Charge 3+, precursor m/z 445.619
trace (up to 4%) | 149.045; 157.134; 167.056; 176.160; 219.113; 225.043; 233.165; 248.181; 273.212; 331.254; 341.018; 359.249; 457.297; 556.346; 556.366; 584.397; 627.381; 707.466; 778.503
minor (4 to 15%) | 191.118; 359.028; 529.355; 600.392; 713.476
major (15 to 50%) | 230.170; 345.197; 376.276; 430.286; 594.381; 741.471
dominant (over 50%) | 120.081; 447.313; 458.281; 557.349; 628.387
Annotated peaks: 376.276 is y1 +K[+229.1629], 447.313 is y2 +A, 594.381 is y3 +F, 707.466 is y4 +L, 778.503 is y5 +A, 345.197 is b1 +[+229.1629]-D, 458.281 is b2 +L, 557.349 is b3 +V, 628.387 is b4 +A, 741.471 is b5 +L, 359.249 is y1-NH3, 430.286 is a2, 529.355 is a3, 600.392 is a4, 713.476 is a5, 191.118 is FA-CO internal, 219.113 is FA internal, 120.081 is Imm-F, 230.170 is intact tag
Candidates:
- [+229.1629]-DLVALFAK[+229.1629] (prob. 99%)
Modifications: a TMT 6/10/11-plex tag on the N-terminus and a TMT 6/10/11-plex tag on K8
Chemical formula: C58[13C]8H109N11[15N]2O15
Calculated monoisotopic mass: 1333.8375 Da
Protein's organism: Drosophila melanogaster
Precursor neutral mass: 1333.835 Da

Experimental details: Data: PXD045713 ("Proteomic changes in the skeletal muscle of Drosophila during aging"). Organism of origin: Drosophila melanogaster. Proteolysis: trypsin. Instrument: Orbitrap Fusion, HCD.